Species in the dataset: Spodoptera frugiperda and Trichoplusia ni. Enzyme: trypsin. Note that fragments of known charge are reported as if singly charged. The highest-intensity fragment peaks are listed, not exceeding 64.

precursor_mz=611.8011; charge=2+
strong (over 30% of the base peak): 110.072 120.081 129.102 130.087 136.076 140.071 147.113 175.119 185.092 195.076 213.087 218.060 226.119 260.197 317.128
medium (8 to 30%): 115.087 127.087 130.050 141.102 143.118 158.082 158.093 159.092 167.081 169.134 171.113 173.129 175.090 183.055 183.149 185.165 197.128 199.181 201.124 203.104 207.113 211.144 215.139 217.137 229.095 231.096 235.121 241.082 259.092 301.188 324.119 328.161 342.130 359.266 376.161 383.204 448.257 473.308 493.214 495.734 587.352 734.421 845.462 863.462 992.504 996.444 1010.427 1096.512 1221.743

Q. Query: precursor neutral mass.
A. The calculation (m/z − 1.00728) × 2 returns 1221.588 Da.

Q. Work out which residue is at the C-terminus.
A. Residue: lysine (K).

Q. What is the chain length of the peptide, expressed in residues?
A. 10 residues in total.

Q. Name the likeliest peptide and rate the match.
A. ETEEFNNVLK
Certainty: 0.99

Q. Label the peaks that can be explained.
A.
  120.081 imm. F
  129.102 y1-H2O
  130.087 y1-NH3
  147.113 y1
  203.104 a2
  213.087 b2-H2O
  231.096 b2
  260.197 y2
  328.161 internal-NNV
  342.130 b3-H2O
  359.266 y3
  376.161 internal-FNN
  473.308 y4
  587.352 y5
  734.421 y6
  863.462 y7
  992.504 y8

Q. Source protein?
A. SFRICE_004552 (LOC118277116, A0A2H1WW42, Spodoptera frugiperda), residues 178 to 187.

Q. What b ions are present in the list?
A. b2.

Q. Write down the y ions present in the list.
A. y1, y2, y3, y4, y5, y6, y7 and y8.

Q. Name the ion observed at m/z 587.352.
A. Peak at m/z 587.352, assigned y5: the last 5 residues (NNVLK), charge 1+.